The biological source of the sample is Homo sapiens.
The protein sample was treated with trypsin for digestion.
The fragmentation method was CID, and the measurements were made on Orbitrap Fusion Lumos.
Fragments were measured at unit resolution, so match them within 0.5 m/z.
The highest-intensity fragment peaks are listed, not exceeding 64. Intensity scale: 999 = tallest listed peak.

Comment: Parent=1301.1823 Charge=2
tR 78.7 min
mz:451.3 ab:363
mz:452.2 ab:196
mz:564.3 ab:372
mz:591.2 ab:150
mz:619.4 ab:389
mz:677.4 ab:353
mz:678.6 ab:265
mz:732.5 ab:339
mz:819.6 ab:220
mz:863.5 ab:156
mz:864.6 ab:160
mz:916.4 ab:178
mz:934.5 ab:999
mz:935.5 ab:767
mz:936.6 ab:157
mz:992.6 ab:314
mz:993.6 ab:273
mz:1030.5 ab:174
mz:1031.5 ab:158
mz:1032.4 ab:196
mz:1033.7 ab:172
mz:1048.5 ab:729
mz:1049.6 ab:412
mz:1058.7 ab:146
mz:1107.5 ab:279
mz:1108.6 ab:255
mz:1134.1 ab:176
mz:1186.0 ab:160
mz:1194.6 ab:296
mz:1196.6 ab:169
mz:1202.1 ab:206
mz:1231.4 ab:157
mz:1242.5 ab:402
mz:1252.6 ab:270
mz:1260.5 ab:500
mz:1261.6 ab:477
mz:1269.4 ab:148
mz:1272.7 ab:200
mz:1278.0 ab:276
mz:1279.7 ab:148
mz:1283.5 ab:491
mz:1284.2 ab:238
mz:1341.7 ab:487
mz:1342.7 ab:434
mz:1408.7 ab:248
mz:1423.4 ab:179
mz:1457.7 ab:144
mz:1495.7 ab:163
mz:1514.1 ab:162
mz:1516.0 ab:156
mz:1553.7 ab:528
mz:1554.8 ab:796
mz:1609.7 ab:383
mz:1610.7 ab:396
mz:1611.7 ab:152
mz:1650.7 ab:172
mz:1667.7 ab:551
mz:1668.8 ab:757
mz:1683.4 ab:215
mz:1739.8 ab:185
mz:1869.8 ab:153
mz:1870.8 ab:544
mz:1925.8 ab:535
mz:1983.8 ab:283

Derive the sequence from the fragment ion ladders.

The precursor appears at m/z 1301.1823 with charge 2+; its neutral mass is 2600.350 Da.

y ions, from the C-terminus, starting at water plus a proton (19.018):
y1 451.3: +432.3 = K(+304.21)
y2 564.3: +113.0 = L/I
y3 677.4: +113.1 = L/I
y(n) 863.5: +186.1 = a gap, perhaps W, or A + D, or E + G, or S + V
y(n) 992.6: +129.1 = E
y(n) 1107.5: +114.9 = D
y(n) 1194.6: +87.1 = S
y(n) 1341.7: +147.1 = F
y(n) 1553.7: +212.0 = a gap, perhaps D + P, or L/I + V
y(n) 1667.7: +114.0 = N
y(n) 1869.8: +202.1 = a gap, perhaps A + M, or D + S, or T + T
Last y ion to whole peptide (MH+): 731.6 = residues not identified by this step

Stepping through the b ions from the N-terminus, beginning from a proton (1.007):
b(n) 619.4: +618.4 = a gap, perhaps Q + W, after taking off the terminal +304.21
b(n) 732.5: +113.1 = L/I
b(n) 819.6: +87.1 = S
b(n) 934.5: +114.9 = D
b(n) 1048.5: +114.0 = N
b(n) 1260.5: +212.0 = a gap, perhaps D + P, or L/I + V
b(n) 1609.7: +349.2 = a gap, perhaps W + Y

These steps get as far as [gap 618.4]LSDN[gap 212.0]FSDE[gap 186.1]LLK[TMTpro], leaving the gaps open. L stands for leucine or isoleucine, which have the same mass.

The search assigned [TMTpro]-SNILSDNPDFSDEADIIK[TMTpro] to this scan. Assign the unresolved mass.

[TMTpro]-SNI accounts for the 618.4 gap (calc. 618.366).
PD accounts for the 212.0 gap (calc. 212.080).
AD accounts for the 186.1 gap (calc. 186.064).
Peptide mass: 2600.347 Da (calculated).

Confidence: high
Labelled peaks:
ion	m/z
y1	451.3
y2	564.3
a3	591.2
b3	619.4
y3	677.4
b4	732.5
b5	819.6
y5	863.5
b6-H2O	916.4
b6	934.5
b6 iso1	935.5
y6	992.6
b7-H2O	1030.5
b7	1048.5
b7 iso1	1049.6
y7	1107.5
y8	1194.6
b9-H2O	1242.5
b9	1260.5
b9 iso1	1261.6
y9	1341.7
y9 iso1	1342.7
y11	1553.7
b12	1609.7
b12 iso1	1610.7
y12-NH3	1650.7
y12	1667.7
y14	1869.8